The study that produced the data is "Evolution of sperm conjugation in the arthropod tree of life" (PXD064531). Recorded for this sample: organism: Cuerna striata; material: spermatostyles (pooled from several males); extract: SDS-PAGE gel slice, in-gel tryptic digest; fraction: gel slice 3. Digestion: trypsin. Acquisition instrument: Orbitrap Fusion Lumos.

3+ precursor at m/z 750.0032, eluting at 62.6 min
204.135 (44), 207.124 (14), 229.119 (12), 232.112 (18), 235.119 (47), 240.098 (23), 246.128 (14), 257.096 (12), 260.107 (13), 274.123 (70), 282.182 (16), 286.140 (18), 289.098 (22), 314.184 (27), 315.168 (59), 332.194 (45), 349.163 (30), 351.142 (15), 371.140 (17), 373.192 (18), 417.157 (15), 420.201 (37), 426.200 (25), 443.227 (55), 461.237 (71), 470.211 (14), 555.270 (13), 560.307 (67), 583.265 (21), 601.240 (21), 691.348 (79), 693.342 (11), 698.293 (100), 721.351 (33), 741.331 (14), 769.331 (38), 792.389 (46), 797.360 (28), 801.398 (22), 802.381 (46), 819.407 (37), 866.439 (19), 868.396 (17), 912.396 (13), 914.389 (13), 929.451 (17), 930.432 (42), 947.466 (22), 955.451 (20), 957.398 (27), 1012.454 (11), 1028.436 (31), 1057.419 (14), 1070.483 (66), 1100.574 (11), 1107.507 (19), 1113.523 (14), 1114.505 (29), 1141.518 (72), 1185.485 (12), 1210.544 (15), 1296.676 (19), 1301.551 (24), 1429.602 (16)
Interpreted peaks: y2+ +GK = 204.135, y3+ +Q = 332.194, y4+ +E = 461.237, y5+ +V = 560.307, y6+ +M = 691.348, y7+ +Q = 819.407, y8+ +Q = 947.466, y9+ +C(cam) = 1107.507, b2+ +IC(cam) = 274.123, b3+ +V = 373.192, b6+ +PHN = 721.351, b7+ +A = 792.389, b8+ +Y = 955.451, b9+ +D = 1070.483, b10+ +A = 1141.518, b11+ +C(cam) = 1301.551, b12+ +Q = 1429.602, y3-H2O+ = 314.184, y3-NH3+ = 315.168, y4-H2O+ = 443.227, y7-H2O+ = 801.398, y7-NH3+ = 802.381, y8-H2O+ = 929.451, y8-NH3+ = 930.432, a2+ = 246.128, a10+ = 1113.523, int. PH-CO = 207.124, int. VE = 229.119, int. C(cam)V-CO = 232.112, int. PH = 235.119, int. C(cam)V = 260.107, int. C(cam)Q = 289.098, int. PHN = 349.163, int. C(cam)QQ = 417.157, int. PHNA = 420.201, int. PHNAY = 583.265, int. PHNAYD = 698.293
Likeliest peptide: IC(cam)VPHNAYDAC(cam)QQMVEQGK
Estimated probability: 0.99
PTMs: carbamidomethylation on C2 and carbamidomethylation on C11; Molecular formula: C93H146N28O31S3; Error: +0.3 ppm; Share of listed intensity explained: 73%